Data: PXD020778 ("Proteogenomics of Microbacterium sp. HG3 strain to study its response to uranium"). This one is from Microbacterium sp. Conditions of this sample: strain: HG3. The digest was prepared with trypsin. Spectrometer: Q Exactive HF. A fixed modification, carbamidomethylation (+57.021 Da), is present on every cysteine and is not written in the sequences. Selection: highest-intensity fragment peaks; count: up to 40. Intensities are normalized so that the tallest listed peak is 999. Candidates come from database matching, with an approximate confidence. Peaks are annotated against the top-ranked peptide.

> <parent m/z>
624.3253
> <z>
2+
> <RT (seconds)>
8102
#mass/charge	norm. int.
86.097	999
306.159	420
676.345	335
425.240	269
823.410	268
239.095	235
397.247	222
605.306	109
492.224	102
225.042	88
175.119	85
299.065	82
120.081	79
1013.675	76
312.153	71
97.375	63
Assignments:
175.119,y1 +R
306.159,y2 +M
492.224,y4 +AD
605.306,y5 +I
676.345,y6 +A
823.410,y7 +F
312.153,b3 +(pyro)-QSI
425.240,b4 +L
397.247,a4
86.097,immonium L/I
120.081,immonium F
Proposed sequence: (pyro)-QSILFAIADMR, probability 99%
Theoretical neutral mass: 1246.6380 Da | Share of listed intensity explained: 84% | Bond coverage: 7 of 10 | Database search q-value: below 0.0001 | Neutral mass: 1246.636 Da | Order not fixed by the main ion series: Q1-I3, A8-D9